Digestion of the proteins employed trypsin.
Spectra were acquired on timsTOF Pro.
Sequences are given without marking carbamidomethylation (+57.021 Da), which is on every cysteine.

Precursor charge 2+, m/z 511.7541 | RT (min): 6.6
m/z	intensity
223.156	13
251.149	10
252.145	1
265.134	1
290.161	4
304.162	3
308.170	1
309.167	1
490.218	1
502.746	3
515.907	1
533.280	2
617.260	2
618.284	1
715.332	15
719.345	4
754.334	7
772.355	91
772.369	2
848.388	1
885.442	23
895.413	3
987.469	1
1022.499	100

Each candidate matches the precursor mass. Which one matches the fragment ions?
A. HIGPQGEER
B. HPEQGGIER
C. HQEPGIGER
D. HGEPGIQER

Option A, HIGPQGEER.

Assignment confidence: 0.99
Assigned peaks: a2 = 223.156; b2 = 251.149; b3-H2O = 290.161; y2 = 304.162; b3 = 308.170; y4 = 490.218; parent-H2O^2 = 502.746; b5 = 533.280; y5 = 618.284; y6 = 715.332; b7 = 719.345; y7 = 772.355; b8 = 848.388; y8 = 885.442; parent = 1022.499